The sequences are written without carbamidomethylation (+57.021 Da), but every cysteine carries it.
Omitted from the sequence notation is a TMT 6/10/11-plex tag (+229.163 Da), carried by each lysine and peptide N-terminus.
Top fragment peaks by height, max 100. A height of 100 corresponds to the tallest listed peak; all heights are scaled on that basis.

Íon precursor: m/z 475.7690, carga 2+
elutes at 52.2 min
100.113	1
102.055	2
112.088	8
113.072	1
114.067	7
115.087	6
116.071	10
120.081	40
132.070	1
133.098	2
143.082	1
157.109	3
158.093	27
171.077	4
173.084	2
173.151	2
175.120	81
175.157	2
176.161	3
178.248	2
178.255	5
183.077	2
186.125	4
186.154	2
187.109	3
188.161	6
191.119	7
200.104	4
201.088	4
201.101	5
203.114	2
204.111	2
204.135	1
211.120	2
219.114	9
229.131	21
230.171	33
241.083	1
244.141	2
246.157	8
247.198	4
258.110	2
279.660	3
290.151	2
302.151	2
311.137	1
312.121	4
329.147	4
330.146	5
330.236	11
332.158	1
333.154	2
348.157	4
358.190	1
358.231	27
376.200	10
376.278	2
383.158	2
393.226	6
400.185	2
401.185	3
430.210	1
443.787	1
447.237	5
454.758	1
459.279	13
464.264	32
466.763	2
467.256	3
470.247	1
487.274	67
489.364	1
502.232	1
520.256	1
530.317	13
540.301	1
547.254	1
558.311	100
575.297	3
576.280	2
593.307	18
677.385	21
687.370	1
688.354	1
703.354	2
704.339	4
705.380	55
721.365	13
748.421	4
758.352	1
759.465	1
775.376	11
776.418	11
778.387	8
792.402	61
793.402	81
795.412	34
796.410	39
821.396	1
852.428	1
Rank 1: AADAFAR [95%]
Modifications: only the fixed ones; Precursor mass error: +5.3 ppm; Intensity explained: 56%; Residues whose order the peaks leave open: A1-A2
Assigned peaks: 558.31 = b4 | 175.12 = y1 | 487.27 = b3 | 705.38 = b5 | 120.08 = imm F | 230.17 = cleaved tag | 464.26 = y4 | 158.09 = y1-NH3 | 677.39 = a5 | 229.13 = y2-NH3 | 530.32 = a4 | 459.28 = a3 | 776.42 = b6 | 376.20 = y3-NH3 | 219.11 = int. AF | 246.16 = y2 | 112.09 = imm R-NH3 | 191.12 = int. AF-CO | 393.23 = y3 | 447.24 = y4-NH3 | 748.42 = a6 | 157.11 = y1-H2O | 467.26 = prec-NH3 2+ | 258.11 = int. ADA | 466.76 = prec-H2O 2+ | 290.15 = y5 2+ | 540.30 = b4-H2O | 687.37 = b5-H2O

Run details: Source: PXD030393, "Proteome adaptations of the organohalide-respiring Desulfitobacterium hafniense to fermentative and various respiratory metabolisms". The sample is from Desulfitobacterium hafniense DCB-2. Protein cleavage by trypsin. For these measurements the instrument was Orbitrap Fusion Lumos and fragmentation was done by HCD.